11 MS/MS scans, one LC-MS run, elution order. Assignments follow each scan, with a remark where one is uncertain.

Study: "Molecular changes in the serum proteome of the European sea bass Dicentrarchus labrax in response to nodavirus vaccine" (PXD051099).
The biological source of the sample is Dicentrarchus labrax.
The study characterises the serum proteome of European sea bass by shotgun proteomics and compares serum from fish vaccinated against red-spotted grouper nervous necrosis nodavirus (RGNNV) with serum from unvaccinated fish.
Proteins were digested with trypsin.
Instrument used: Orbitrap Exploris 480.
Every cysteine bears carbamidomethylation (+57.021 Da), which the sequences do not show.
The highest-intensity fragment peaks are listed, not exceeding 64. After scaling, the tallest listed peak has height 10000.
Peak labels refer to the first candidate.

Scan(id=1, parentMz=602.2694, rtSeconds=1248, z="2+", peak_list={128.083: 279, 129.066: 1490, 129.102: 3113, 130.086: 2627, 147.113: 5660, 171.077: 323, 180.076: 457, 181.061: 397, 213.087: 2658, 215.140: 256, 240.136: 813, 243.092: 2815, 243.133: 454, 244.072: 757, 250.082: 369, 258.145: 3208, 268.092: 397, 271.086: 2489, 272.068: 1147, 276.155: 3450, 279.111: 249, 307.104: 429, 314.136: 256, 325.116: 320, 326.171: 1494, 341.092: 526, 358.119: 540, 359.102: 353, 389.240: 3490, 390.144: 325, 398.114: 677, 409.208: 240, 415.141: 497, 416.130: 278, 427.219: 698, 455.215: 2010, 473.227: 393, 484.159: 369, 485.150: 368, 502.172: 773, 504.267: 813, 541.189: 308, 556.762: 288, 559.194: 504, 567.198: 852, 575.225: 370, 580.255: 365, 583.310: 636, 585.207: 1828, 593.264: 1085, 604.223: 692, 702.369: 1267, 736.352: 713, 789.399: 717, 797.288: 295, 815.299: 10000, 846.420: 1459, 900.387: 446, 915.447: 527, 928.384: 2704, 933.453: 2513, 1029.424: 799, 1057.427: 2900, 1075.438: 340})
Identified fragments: 129.102 [y1-H2O], 130.086 [y1-NH3], 147.113 [y1], 213.087 [internal PD], 215.140 [internal LE-CO], 243.133 [internal LE], 258.145 [y2-H2O], 271.086 [b2-H2O], 272.068 [b2-NH3], 276.155 [y2], 314.136 [internal TPD], 326.171 [internal PDL], 341.092 [b3-NH3], 358.119 [b3], 389.240 [y3], 398.114 [b4-NH3], 415.141 [b4], 427.219 [internal TPDL], 455.215 [internal PDLE], 484.159 [b5-H2O], 485.150 [b5-NH3], 502.172 [b5], 504.267 [y4], 583.310 [y5-H2O], 585.207 [b6-H2O], 593.264 [prec-H2O 2+], 702.369 [y6], 789.399 [y7], 797.288 [b8-H2O], 815.299 [b8], 846.420 [y8], 900.387 [a9], 915.447 [y9], 928.384 [b9], 1057.427 [b10]
Assignment: QCS[Dehydrated]GSTPDLEK [0.90]
Modified residues: dehydration on S3; Error: +0.4 ppm

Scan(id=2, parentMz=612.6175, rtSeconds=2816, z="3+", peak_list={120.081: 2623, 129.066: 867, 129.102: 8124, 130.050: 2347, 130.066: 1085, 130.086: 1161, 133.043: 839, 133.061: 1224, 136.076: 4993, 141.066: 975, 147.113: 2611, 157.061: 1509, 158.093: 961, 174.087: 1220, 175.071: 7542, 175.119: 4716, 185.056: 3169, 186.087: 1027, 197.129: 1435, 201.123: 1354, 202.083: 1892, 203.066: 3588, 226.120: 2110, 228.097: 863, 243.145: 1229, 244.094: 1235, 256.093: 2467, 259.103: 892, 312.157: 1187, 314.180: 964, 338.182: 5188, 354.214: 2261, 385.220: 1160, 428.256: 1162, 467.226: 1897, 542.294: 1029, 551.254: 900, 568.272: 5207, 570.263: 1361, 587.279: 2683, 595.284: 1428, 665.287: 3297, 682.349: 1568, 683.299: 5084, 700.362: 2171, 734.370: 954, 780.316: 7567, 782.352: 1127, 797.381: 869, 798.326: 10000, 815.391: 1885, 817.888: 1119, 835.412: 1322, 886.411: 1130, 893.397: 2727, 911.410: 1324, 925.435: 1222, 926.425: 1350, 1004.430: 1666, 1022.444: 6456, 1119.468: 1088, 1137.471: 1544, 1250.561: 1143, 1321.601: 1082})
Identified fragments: -
Assignment: unknown

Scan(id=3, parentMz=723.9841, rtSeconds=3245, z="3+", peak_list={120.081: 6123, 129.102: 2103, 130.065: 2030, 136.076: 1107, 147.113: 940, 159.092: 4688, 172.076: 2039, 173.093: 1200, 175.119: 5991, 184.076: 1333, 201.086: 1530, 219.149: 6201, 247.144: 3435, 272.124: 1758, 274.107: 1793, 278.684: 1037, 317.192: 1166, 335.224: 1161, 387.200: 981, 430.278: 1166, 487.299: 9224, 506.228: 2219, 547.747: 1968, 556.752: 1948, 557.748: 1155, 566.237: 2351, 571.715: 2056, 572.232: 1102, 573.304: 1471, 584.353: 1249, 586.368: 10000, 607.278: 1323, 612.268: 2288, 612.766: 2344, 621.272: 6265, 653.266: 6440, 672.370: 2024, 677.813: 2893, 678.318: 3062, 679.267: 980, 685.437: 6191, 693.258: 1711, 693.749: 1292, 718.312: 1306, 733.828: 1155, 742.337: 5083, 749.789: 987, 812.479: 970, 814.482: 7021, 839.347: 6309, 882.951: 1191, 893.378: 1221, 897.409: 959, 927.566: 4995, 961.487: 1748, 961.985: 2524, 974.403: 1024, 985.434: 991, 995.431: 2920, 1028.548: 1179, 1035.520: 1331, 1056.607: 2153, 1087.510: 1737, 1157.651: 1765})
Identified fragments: 173.093 [a2], 175.119 [y1], 201.086 [b2], 272.124 [b3], 387.200 [y3], 573.304 [y5], 672.370 [y6], 718.312 [prec-NH3 3+], 893.378 [y16 2+], 985.434 [y18 2+], 1028.548 [y9]
Assignment: AEALASQASCDNEIVSVPDR, carrying a calcium ion in place of two protons (+37.947 Da) at an undetermined site [0.40]

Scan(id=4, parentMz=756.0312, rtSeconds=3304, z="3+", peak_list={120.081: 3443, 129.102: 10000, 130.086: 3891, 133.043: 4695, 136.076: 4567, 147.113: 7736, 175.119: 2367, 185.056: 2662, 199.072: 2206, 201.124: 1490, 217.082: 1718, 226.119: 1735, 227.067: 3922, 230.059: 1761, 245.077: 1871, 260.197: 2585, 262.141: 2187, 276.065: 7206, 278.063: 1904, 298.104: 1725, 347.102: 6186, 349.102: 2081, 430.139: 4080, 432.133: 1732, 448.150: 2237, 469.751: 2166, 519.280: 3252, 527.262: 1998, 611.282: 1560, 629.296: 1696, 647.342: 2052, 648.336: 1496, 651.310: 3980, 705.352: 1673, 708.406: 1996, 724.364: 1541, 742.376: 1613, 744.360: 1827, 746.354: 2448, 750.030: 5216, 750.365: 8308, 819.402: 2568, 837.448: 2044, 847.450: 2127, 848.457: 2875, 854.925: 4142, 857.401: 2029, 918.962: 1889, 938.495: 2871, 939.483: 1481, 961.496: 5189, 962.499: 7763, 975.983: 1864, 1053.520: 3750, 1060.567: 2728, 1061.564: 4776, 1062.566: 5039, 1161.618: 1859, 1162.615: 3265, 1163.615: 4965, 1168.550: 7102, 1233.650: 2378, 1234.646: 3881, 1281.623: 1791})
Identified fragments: 129.102 [y1-H2O], 130.086 [y1-NH3], 136.076 [Imm-Y], 147.113 [y1], 217.082 [a2], 227.067 [b2-H2O], 245.077 [b2], 260.197 [y2], 298.104 [b3-H2O], 469.751 [y7 2+], 527.262 [y8 2+], 611.282 [b6-H2O], 629.296 [b6], 705.352 [y11 2+], 708.406 [y5], 724.364 [b7-H2O], 742.376 [b7], 750.030 [prec-H2O 3+], 750.365 [prec-NH3 3+], 819.402 [y13 2+], 837.448 [y6], 854.925 [y14 2+], 857.401 [b8], 918.962 [y15 2+], 938.495 [y7], 975.983 [y16 2+], 1053.520 [y8], 1168.550 [y9], 1281.623 [y10]
Assignment: [Acetyl]-DSANKALDQLDDTEYRELK [0.85]
Modified residues: acetylation on the N-terminus; Error: -1.9 ppm

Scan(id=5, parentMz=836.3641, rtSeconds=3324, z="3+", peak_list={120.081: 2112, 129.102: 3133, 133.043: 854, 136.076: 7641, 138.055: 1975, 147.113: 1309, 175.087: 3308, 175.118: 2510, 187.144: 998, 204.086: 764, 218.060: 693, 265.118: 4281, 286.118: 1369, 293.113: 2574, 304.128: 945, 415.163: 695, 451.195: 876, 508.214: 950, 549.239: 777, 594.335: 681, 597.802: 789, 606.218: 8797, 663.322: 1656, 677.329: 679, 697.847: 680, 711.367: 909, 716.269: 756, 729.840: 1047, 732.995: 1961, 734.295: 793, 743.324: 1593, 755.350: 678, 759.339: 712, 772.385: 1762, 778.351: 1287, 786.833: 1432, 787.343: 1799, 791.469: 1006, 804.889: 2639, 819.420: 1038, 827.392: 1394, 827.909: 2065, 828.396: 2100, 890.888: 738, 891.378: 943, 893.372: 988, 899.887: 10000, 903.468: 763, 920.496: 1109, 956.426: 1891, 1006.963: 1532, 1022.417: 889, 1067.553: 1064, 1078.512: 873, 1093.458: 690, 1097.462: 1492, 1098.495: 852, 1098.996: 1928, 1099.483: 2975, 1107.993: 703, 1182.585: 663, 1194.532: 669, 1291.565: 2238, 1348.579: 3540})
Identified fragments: 133.043 [Imm-C(cam)], 136.076 [Imm-Y], 175.118 [y1], 265.118 [a2], 286.118 [internal W[Oxidation]T-H2O], 293.113 [b2], 304.128 [internal W[Oxidation]T], 451.195 [internal PESH], 508.214 [internal PESHG], 663.322 [y5], 743.324 [b13 2+], 778.351 [y6], 786.833 [y14 2+], 890.888 [y16-H2O 2+], 891.378 [y16-NH3 2+], 893.372 [y7], 899.887 [y16 2+], 956.426 [y17 2+], 1006.963 [y18 2+], 1022.417 [y8], 1093.458 [y9], 1098.996 [y19-H2O 2+], 1099.483 [y19-NH3 2+], 1107.993 [y19 2+], 1291.565 [y11], 1348.579 [y12]
Assignment: YEW[Oxidation]TLPESHGPTAEDDNCLTR [0.90]
Modified residues: oxidation on W3; Error: -0.1 ppm

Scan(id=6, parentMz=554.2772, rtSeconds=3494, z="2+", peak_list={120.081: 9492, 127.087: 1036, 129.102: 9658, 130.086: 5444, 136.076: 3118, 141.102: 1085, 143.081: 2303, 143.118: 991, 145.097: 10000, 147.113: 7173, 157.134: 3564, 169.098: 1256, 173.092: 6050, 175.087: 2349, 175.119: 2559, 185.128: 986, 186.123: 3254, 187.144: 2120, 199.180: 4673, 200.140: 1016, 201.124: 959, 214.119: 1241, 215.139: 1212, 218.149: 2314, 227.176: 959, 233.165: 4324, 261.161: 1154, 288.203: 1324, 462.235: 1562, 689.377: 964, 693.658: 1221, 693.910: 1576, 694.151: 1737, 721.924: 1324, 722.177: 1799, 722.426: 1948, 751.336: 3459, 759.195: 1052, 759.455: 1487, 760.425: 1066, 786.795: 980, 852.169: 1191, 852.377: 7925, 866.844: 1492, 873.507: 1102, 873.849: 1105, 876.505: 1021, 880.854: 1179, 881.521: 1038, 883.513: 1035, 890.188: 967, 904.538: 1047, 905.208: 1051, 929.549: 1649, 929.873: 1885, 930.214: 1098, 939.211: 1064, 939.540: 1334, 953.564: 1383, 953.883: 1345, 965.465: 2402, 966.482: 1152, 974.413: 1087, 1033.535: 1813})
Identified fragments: 129.102 [y1-H2O], 130.086 [y1-NH3], 143.081 [b2], 147.113 [y1], 462.235 [y3], 751.336 [y5], 852.377 [y6], 965.465 [y7]
Assignment: AAITSW[Oxidation]WEK [0.70]

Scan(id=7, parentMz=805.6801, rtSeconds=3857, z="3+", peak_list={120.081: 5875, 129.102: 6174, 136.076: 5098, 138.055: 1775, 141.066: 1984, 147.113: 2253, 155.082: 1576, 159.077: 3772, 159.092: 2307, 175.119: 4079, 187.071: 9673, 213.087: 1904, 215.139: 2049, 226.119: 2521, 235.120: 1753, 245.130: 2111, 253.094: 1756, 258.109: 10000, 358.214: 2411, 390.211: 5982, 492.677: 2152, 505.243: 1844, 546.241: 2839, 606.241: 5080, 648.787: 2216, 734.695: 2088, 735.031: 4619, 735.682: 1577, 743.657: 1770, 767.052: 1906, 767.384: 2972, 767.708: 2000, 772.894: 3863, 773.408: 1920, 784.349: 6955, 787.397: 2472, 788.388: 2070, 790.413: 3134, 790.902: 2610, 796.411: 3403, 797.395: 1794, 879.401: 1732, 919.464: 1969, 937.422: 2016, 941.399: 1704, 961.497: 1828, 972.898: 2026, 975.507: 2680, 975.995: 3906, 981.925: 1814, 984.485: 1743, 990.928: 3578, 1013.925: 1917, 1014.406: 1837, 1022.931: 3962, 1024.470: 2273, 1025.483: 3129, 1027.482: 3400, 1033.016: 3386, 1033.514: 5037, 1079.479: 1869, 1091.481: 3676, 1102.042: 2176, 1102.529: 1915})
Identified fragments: 159.077 [a2], 175.119 [y1], 187.071 [b2], 258.109 [b3], 390.211 [y4], 505.243 [y5], 546.241 [y10 2+], 743.657 [y20 3+], 784.349 [prec-CH4SO 3+], 879.401 [y8], 990.928 [y18-CH4SO 2+], 1013.925 [y18-H2O 2+], 1014.406 [y18-NH3 2+], 1022.931 [y18 2+], 1027.482 [y10-CH4SO], 1079.479 [y19 2+], 1091.481 [y10]
Assignment: GEALTEETDVQLPDNM[Oxidation]IDGSAR with a calcium ion in place of two protons (+37.947 Da); the site is not settled [0.40]

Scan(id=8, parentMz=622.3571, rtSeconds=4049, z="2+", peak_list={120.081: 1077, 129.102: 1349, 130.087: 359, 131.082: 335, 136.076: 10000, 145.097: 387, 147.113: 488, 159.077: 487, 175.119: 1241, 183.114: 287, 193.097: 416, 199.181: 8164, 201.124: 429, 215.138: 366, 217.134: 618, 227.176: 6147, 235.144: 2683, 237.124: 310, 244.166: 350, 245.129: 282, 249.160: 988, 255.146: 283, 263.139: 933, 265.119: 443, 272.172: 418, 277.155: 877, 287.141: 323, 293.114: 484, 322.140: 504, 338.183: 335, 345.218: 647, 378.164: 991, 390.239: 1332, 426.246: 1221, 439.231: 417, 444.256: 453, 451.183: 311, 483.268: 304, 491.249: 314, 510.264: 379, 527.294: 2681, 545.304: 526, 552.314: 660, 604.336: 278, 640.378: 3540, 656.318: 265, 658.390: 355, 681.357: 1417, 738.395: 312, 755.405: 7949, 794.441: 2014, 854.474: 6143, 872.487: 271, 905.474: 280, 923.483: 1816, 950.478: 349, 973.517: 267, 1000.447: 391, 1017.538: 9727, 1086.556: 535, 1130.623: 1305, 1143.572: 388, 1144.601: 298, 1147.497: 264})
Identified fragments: 136.076 [Imm-Y], 175.119 [y1], 199.181 [a2], 215.138 [internal LT], 227.176 [b2], 235.144 [internal YV-CO], 249.160 [internal LY-CO], 255.146 [y2-NH3], 263.139 [internal YV], 272.172 [y2], 277.155 [internal LY], 338.183 [y3-NH3], 378.164 [internal YVD], 390.239 [b3], 426.246 [y4], 491.249 [internal LYVD], 510.264 [y5-NH3], 527.294 [y5], 604.336 [b5], 640.378 [y6], 755.405 [y7], 854.474 [y8], 1017.538 [y9], 1130.623 [y10]
Assignment: ILYVDLTAT[Dehydrated]PR [0.75] or ILYVDLT[Dehydrated]ATPR [0.10]
The site of the modification is ambiguous.

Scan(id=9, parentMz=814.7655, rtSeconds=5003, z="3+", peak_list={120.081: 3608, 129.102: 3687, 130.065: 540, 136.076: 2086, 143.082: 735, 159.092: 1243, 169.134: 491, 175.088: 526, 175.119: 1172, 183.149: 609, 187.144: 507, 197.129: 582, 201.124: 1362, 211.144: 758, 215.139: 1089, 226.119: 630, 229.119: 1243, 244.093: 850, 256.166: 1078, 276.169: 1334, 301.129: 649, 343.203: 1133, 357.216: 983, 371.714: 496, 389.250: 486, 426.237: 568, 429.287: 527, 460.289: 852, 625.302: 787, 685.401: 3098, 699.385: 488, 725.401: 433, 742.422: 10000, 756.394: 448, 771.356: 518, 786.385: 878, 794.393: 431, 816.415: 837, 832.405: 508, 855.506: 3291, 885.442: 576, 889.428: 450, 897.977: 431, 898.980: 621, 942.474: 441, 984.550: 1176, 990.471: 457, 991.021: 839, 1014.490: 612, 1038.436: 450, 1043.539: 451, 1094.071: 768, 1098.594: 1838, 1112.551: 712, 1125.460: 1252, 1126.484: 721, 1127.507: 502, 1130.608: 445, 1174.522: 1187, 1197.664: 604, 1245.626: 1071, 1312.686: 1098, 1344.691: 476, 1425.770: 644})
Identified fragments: 143.082 [b2], 159.092 [Imm-W], 175.119 [y1], 187.144 [internal IT-CO], 197.129 [internal IT-H2O], 201.124 [internal ID-CO], 215.139 [internal IT], 226.119 [internal PQ], 229.119 [internal ID], 244.093 [internal NE], 256.166 [b3], 276.169 [y2], 343.203 [y6 2+], 357.216 [b4], 371.714 [y7 2+], 389.250 [y3], 426.237 [b5-H2O], 460.289 [y4], 685.401 [y6], 725.401 [y7-NH3], 742.422 [y7], 794.393 [b14 2+], 832.405 [b7], 855.506 [y8], 889.428 [b8], 898.980 [y16 2+], 984.550 [y9], 991.021 [y17-H2O 2+], 1043.539 [y18 2+], 1094.071 [y19 2+], 1098.594 [y10], 1130.608 [b10], 1197.664 [y11], 1245.626 [b11], 1312.686 [y12], 1344.691 [b12], 1425.770 [y13]
Assignment: AAITSW[Oxidation]WGKIDVNEIGPQALTR [0.65] or AAITSWW[Oxidation]GKIDVNEIGPQALTR [0.10]
The site of the modification is ambiguous.

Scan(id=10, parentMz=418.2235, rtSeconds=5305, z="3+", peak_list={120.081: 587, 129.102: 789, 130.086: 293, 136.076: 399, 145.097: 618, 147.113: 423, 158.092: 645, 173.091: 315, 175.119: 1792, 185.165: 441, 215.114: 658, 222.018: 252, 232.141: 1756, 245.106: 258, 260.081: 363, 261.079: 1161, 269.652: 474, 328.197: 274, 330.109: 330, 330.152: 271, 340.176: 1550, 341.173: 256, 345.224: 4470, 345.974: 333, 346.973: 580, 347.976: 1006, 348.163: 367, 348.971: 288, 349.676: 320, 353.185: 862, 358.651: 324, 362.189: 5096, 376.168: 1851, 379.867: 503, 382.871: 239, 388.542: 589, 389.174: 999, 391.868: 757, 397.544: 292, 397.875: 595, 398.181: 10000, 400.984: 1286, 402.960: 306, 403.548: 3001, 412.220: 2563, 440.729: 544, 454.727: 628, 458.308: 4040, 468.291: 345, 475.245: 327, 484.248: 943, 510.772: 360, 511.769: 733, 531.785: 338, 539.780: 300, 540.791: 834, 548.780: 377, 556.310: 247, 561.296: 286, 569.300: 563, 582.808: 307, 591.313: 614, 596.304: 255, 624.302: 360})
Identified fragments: 145.097 [a2], 158.092 [y1-NH3], 173.091 [b2], 175.119 [y1], 215.114 [y2-NH3], 232.141 [y2], 328.197 [y3-NH3], 345.224 [y3], 412.220 [prec-H2O 3+], 440.729 [y8 2+], 458.308 [y4], 475.245 [y9-H2O 2+], 484.248 [y9 2+], 531.785 [y10-H2O 2+], 540.791 [y10 2+], 591.313 [y11 2+]
Assignment: ATLSVLGDILGR and a calcium ion in place of two protons (+37.947 Da), position not fixed by the fragments [0.90]

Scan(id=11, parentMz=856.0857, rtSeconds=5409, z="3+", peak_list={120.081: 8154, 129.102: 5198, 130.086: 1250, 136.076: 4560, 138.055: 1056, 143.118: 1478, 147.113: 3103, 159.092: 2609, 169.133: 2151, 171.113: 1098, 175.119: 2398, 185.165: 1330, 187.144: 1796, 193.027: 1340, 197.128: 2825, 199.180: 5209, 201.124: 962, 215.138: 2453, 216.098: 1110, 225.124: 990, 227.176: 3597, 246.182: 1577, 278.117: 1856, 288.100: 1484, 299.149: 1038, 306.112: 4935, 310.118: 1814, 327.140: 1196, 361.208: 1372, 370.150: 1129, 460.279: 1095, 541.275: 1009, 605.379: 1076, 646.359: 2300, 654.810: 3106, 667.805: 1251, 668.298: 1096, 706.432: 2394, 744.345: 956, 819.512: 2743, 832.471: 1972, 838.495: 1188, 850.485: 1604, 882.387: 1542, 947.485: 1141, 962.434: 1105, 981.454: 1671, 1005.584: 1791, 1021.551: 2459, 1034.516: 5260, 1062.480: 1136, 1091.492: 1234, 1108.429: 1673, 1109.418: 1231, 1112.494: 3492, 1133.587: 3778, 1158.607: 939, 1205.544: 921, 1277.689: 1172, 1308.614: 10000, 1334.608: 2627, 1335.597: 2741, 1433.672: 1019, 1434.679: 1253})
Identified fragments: 129.102 [y1-H2O], 130.086 [y1-NH3], 136.076 [Imm-Y], 147.113 [y1], 159.092 [Imm-W], 199.180 [a2], 227.176 [b2], 246.182 [y2], 361.208 [y3], 460.279 [y4], 646.359 [y5], 667.805 [b11 2+], 947.485 [y8], 1034.516 [y9], 1133.587 [y10], 1334.608 [b11], 1433.672 [b12], 1434.679 [b12 iso1]
Assignment: ILAYYHTNNN[Deamidated]EVVSDSVWVDVK [0.35] or ILAYYHTNN[Deamidated]NEVVSDSVWVDVK [0.30] or ILAYYHTN[Deamidated]NNEVVSDSVWVDVK [0.30]
The site of the modification is ambiguous.